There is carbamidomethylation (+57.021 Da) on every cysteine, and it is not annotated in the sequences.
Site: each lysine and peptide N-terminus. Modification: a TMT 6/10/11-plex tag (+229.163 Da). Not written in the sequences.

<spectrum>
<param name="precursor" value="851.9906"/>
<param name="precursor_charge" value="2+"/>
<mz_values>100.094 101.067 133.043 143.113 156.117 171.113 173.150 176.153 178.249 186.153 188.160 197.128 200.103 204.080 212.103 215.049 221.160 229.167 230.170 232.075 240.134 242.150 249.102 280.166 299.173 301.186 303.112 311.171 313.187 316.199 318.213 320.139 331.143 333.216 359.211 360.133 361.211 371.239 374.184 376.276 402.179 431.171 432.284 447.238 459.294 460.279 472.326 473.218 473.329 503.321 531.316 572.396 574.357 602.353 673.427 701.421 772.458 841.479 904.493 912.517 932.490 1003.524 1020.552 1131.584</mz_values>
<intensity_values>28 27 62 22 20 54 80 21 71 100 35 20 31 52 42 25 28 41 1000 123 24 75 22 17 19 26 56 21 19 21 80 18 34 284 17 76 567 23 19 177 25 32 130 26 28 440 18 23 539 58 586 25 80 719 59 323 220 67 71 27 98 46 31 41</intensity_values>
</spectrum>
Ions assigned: 230.17 -> whole tag | 602.35 -> b4+ | 531.32 -> b3+ | 361.21 -> b1+ | 473.33 -> y2+ | 460.28 -> b2+ | 701.42 -> b5+ | 333.22 -> a1+ | 772.46 -> b6+ | 376.28 -> y1+ | 432.28 -> a2+ | 232.08 -> internal AC | 932.49 -> b7+ | 574.36 -> a4+ | 360.13 -> internal CAQ | 242.15 -> internal VAA | 904.49 -> a7+ | 133.04 -> immonium C(cam) | 673.43 -> a5+ | 503.32 -> a3+ | 303.11 -> internal ACA | 171.11 -> internal VA | 204.08 -> internal AC-CO | 1003.52 -> b8+ | 1131.58 -> b9+ | 331.14 -> internal VAC | 431.17 -> internal ACAQ | 200.10 -> internal AQ | 402.18 -> internal AVAC | 572.40 -> y3+ | 197.13 -> internal VP | 313.19 -> internal AAVA | 299.17 -> internal AQV
Candidate: MVAAVACAQVPK (near certain)
PTMs: only the fixed ones | Molecular formula: C69[13C]8H133N17[15N]2O19S2 | Share of listed intensity explained: 85% | Backbone bonds with an ion: 11 of 11 | Source protein: Methylcrotonoyl-CoA carboxylase beta chain, mitochondrial (MCCC2, Q9HCC0) | Order taken from the database: none

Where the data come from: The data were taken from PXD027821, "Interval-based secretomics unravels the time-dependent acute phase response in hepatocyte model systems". The sample was obtained from Homo sapiens. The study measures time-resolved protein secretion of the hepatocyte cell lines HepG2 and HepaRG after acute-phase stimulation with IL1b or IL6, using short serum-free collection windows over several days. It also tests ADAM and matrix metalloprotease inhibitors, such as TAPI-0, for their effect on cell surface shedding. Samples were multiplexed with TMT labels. Sample details: material: secretome (cell culture supernatant). Peptides were generated by digestion with trypsin. The instrument was Q Exactive.